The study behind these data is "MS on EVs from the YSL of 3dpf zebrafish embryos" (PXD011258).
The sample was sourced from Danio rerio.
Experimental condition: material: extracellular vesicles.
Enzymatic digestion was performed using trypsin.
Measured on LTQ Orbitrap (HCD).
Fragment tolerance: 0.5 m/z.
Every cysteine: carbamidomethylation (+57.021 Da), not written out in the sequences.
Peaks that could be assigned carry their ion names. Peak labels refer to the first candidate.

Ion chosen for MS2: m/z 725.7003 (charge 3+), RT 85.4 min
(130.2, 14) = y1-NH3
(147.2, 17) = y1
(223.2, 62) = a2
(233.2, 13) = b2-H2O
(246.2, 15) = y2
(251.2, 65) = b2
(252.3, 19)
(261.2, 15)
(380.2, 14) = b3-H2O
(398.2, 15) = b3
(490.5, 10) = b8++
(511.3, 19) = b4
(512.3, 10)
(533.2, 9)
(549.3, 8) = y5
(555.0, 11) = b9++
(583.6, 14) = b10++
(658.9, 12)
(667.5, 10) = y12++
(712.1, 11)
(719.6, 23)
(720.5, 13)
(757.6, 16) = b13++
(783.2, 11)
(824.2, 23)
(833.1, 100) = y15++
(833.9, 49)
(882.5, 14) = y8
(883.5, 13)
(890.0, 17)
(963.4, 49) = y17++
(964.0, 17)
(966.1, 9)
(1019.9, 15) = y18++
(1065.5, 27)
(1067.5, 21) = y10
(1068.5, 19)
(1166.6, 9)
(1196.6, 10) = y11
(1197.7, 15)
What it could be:
- HLFIPFSHEGQYGISSEVK	0.99
Modifications: none; Molecular formula: C101H147N25O29; Theoretical neutral mass: 2174.0797 Da; Error: -0.3 ppm; Bond coverage: 13 of 18; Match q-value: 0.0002; Species: Danio rerio; Residues the ladder does not order: P5-S7, Y12-G13, S15-E17